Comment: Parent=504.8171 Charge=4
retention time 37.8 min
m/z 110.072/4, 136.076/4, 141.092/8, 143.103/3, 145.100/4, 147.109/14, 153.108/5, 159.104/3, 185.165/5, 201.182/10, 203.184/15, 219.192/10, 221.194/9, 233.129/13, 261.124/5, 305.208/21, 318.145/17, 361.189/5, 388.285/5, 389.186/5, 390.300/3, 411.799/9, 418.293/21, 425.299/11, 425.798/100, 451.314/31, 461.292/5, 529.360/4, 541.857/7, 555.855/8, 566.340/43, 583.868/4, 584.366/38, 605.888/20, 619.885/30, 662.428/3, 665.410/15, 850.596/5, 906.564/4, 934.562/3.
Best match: [iTRAQ8plex]-LK[iTRAQ8plex]PYGALVDK[iTRAQ8plex] (almost certain)
Formula: C73[13C]21H158N21[15N]3O23
Bond coverage: 8 of 9
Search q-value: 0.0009
Observed mass: 2015.239 Da
Peak annotations:
b2++	425.798
y2	566.340
b5++	584.366
y1	451.314
b6++	619.885
b1	418.293
tag ion	305.208
internal PYG	318.145
y3	665.410
b4++	555.855
b2	850.596
imm. Y	136.076
a1	390.300

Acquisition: Material from Capra hircus was analysed. Experimental condition: strain: Anhui white goat; material: ovary; itraq mix: prepubertal and pubertal ovaries. Digestion protease: trypsin. The instrument used was Q Exactive HF.